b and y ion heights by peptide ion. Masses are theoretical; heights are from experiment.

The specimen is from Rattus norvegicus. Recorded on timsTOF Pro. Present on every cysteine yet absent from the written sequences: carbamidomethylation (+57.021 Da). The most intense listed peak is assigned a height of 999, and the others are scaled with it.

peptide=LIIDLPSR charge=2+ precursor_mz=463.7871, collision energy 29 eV
227.175	78	b2
262.151	133	y2
359.204	278	y3
455.286	75	b4
472.288	253	y4
700.399	999	y6
813.483	204	y7

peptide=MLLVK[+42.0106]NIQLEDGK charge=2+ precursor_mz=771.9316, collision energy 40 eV
245.132	500	b2
319.161	505	y3
358.216	999	b3
448.204	244	y4
457.284	57	b4
561.288	346	y5
627.390	244	b5
689.346	454	y6
741.433	874	b6
802.430	352	y7
854.517	210	b7
916.473	335	y8
982.575	358	b8
1086.579	329	y9
1095.659	290	b9
1185.647	159	y10
1298.731	250	y11
1411.816	62	y12

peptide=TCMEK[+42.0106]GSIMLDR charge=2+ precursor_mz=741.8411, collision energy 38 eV
262.086	999	b2
290.146	949	y2
393.126	453	b3
403.230	510	y3
522.169	418	b4
534.270	227	y4
647.354	177	y5
692.274	460	b5
734.387	460	y6
749.296	312	b6
791.408	886	y7
836.328	347	b7
949.412	432	b8
961.514	460	y8
1090.556	482	y9
1221.597	198	y10

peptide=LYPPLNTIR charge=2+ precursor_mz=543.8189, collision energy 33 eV
277.155	497	b2
503.294	385	y4
616.378	577	y5
713.430	999	y6
810.483	614	y7
973.547	374	y8

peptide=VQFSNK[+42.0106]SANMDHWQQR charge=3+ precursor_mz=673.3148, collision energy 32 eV
228.134	332	b2
375.203	284	b3
431.236	192	y3
462.235	180	b4
500.725	248	y7++
557.746	36	y8++
576.278	96	b5
593.265	212	y9++
617.315	180	y4
636.781	380	y10++
721.833	220	y11++
746.383	76	b6
754.374	372	y5
778.855	236	y12++
822.371	731	y13++
833.415	244	b7
869.401	184	y6
895.905	999	y14++
959.934	208	y15++
1114.485	136	y8
1185.522	228	y9
1272.554	128	y10
1442.659	36	y11

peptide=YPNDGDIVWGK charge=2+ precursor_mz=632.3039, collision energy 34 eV
204.134	999	y2
261.123	826	b2
375.166	960	b3
390.214	932	y3
489.282	86	y4
490.193	317	b4
547.215	596	b5
602.366	394	y5
662.242	355	b6
717.393	365	y6
774.414	509	y7
775.326	672	b7
874.394	615	b8
889.441	442	y8
1003.484	596	y9
1060.473	413	b9
1100.537	259	y10